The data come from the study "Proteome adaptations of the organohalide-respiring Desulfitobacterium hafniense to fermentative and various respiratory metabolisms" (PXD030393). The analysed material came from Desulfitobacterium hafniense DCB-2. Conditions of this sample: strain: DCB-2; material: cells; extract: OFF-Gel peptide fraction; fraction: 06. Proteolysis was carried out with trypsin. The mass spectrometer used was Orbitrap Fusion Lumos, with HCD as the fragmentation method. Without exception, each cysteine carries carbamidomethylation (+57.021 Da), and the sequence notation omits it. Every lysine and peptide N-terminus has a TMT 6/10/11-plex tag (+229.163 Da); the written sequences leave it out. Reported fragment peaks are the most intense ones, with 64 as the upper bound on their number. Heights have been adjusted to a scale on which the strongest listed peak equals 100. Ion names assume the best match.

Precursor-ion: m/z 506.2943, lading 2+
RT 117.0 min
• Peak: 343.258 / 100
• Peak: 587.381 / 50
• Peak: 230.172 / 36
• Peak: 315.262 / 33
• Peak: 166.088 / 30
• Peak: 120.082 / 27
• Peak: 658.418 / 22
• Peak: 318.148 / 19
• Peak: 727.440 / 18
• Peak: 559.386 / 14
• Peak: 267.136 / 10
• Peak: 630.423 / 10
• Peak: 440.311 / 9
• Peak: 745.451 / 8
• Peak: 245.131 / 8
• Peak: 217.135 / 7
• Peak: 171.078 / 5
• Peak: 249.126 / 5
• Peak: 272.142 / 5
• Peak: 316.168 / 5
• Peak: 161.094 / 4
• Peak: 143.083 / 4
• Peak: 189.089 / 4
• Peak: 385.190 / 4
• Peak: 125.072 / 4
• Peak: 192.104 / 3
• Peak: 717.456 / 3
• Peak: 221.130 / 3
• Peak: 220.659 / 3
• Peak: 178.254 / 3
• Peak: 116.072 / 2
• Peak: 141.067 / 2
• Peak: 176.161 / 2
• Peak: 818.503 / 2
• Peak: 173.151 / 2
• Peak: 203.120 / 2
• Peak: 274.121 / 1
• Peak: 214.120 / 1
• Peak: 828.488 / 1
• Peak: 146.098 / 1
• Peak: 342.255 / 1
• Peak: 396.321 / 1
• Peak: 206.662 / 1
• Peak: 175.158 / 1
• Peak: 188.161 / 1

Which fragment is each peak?
Imm-F (120.082) | internal-ST-CO (161.094) | y1 (166.088) | internal-ST-H2O (171.078) | internal-ST (189.089) | internal-PF-CO (217.135) | cleaved tag (230.172) | internal-PF (245.131) | y2-H2O (249.126) | y2 (267.136) | a1 (315.262) | internal-PFA (316.168) | b1 (343.258) | b2 (440.311) | a3 (559.386) | b3 (587.381) | a4 (630.423) | b4 (658.418) | a5 (717.456) | b5-H2O (727.440) | b5 (745.451) | b6-H2O (828.488)

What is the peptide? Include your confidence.
IPFASTF (99%)